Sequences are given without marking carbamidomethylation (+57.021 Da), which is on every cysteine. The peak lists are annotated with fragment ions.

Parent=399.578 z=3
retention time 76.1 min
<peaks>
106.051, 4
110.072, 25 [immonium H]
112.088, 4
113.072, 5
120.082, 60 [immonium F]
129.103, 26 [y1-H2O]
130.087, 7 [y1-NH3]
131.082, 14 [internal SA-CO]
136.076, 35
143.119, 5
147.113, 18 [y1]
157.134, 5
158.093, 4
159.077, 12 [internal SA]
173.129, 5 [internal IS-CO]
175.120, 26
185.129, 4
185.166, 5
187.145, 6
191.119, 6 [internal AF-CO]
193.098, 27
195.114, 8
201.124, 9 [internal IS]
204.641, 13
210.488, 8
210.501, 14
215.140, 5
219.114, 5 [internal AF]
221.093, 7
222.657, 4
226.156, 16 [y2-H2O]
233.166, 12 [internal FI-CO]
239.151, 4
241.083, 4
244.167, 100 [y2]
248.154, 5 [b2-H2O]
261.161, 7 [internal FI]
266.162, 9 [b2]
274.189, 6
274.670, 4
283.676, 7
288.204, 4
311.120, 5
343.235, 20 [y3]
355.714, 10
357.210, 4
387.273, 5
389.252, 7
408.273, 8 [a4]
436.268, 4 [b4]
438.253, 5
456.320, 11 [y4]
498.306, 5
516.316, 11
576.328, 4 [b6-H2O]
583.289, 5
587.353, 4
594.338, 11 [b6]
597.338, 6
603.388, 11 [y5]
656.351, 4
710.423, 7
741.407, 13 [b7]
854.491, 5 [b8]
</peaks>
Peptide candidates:
1. HKGISAFIVPK (0.99)
PTMs: none; Formula: C57H93N15O13; Bonds covered: 7 of 10; Protein: Short-chain specific acyl-CoA dehydrogenase, mitochondrial (Arc42, Q9VDT1)

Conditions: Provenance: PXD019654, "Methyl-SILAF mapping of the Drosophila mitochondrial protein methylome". Sampled organism(s): Drosophila melanogaster. The study maps mitochondrial protein methylation in Drosophila larvae using stable isotope labelling of amino acids in flies (methyl-SILAF) on holidic food. These runs appear to test whether folate species contribute methyl groups to proteins: larvae were fed heavy-labelled serine and total lysates were compared with a background run. Digestion enzyme: trypsin. Fragmentation was carried out by HCD.